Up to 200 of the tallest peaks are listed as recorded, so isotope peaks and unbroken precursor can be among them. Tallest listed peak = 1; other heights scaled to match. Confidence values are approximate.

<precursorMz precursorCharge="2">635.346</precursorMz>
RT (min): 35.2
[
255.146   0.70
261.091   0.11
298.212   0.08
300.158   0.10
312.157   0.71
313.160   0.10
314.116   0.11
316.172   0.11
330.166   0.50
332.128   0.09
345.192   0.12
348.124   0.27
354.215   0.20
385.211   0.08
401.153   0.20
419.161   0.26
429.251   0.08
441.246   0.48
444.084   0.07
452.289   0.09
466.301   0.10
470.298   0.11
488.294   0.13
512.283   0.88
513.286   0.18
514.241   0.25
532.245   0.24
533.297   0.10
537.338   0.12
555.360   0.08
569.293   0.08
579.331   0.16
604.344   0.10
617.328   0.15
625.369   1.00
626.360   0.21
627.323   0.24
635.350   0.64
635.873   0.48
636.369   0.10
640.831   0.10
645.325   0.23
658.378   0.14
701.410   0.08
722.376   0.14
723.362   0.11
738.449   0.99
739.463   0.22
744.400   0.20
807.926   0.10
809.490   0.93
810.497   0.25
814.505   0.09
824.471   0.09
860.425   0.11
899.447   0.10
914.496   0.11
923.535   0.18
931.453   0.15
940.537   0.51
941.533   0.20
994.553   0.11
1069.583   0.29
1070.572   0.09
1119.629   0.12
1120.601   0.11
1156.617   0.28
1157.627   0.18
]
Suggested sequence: LSEMALLASVVH - 0.99
Monoisotopic mass: 1268.6799 Da
Intensity explained: 69%
Bond coverage: 10 of 11
Observed mass: 1268.677 Da
What each peak is: 625.369 y6 | 738.449 y7 | 809.490 y8 | 512.283 y5 | 312.157 b3-H2O | 255.146 y2 | 635.350 prec++ | 940.537 y9 | 330.166 b3 | 441.246 y4 | 1069.583 y10 | 1156.617 y11 | 348.124 int SEM | 419.161 int SEMA | 810.497 y8 13C | 514.241 b5-H2O | 532.245 b5 | 627.323 b6-H2O | 645.325 b6 | 941.533 y9 13C | 354.215 y3 | 513.286 y5 13C | 1157.627 y11 13C | 314.116 int EMA-H2O | 316.172 int MAL | 261.091 int EM | 313.160 b3-H2O 13C | 332.128 int EMA | 429.251 int MALL | 298.212 int ALL

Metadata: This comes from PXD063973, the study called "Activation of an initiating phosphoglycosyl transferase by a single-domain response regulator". Sampled organism(s): Myxococcus xanthus DK 1622. Digestion protease: trypsin. Fragment spectra were generated by HCD and measured on Orbitrap Exploris 480.